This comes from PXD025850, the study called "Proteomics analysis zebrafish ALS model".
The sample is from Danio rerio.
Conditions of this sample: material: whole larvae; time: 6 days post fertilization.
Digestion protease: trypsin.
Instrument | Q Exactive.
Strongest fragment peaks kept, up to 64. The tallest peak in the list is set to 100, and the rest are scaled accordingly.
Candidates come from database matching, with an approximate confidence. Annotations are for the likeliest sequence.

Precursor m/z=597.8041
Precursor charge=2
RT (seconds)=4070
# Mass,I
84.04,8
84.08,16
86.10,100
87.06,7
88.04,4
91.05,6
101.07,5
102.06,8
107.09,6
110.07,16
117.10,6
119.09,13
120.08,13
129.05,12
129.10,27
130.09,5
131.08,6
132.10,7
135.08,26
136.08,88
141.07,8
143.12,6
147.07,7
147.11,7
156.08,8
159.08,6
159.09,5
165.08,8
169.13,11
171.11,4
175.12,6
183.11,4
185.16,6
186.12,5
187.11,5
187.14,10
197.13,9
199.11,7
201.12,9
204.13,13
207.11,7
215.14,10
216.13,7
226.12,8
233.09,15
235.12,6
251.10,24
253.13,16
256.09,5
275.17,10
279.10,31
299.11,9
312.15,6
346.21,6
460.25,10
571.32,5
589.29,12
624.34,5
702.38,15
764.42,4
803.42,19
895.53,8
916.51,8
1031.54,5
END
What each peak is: [(147.11, "y1 +K"), (204.13, "y2 +G"), (275.17, "y3 +A"), (346.21, "y4 +A"), (460.25, "y5 +N"), (589.29, "y6 +E"), (702.38, "y7 +L"), (803.42, "y8 +T"), (916.51, "y9 +L"), (1031.54, "y10 +D"), (279.10, "b2 +YD"), (129.10, "y1-18"), (130.09, "y1-17"), (186.12, "y2-18"), (187.11, "y2-17"), (251.10, "a2"), (187.14, "int. LT-28"), (197.13, "int. LT-18"), (215.14, "int. LT"), (84.04, "immonium E-18"), (84.08, "immonium K-17"), (86.10, "immonium L/I"), (87.06, "immonium N"), (88.04, "immonium D"), (102.06, "immonium E"), (136.08, "immonium Y")]
Suggested sequence: YDLTLENAAGK, firm
PTMs: none | Molecular formula: C52H83N13O19 | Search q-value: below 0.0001 | Protein's organism: Danio rerio | Observed mass: 1193.594 Da | Order not fixed by the main ion series: none